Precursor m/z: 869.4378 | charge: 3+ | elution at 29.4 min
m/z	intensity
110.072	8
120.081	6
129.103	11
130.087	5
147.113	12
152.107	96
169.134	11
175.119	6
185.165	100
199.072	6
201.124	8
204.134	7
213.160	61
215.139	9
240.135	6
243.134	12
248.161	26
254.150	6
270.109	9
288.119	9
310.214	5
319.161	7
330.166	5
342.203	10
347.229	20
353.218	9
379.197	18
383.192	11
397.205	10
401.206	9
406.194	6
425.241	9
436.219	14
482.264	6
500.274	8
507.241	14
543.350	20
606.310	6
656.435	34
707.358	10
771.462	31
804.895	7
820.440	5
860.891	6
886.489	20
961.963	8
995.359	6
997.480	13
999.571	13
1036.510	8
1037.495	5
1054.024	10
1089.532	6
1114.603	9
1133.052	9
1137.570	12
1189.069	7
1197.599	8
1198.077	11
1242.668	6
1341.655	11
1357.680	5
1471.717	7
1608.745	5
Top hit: VLESAIANAEHNDGADIDDLK[+68.0262]VTK
Chance of being right: 0.99
Modified residues: crotonylation on K21
Error: +1.7 ppm
Matched intensity: 63%
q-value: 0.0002
From protein: Large ribosomal subunit protein uL22 (rplV, P61177)
Protein positions: 50-73
Protein's organism: Escherichia coli
Precursor neutral mass: 2605.292 Da
Fragment annotation:
110.072: immonium H
129.103: y(1)-H2O
130.087: y(1)-NH3
147.113: y(1)
185.165: a(2)
201.124: internal VT
213.160: b(2)
215.139: internal LE-CO
243.134: internal LE
248.161: y(2)
270.109: internal ESA-H2O
288.119: internal ESA
310.214: internal LK[+68.0262]
330.166: internal LES
342.203: b(3)
347.229: y(3)
401.206: internal LESA
425.241: internal DLK[+68.0262]
482.264: b(5)-H2O
500.274: b(5)
543.350: y(4)
656.435: y(5)
771.462: y(6)
804.895: y(14)++
886.489: y(7)
961.963: y(17)++
997.480: y(18)++
999.571: y(8)
1054.024: y(19)++
1089.532: y(20)++
1114.603: y(9)
1133.052: y(21)++
1189.069: y(22)-NH3++
1242.668: y(11)
1357.680: y(12)
1471.717: y(13)

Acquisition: The biological material was derived from Escherichia coli. Experimental condition: material: whole-cell protein; genotype: wild type; extract: crotonyl-lysine peptide enrichment. The digestion used trypsin. Instrument: Q Exactive; fragmentation: HCD.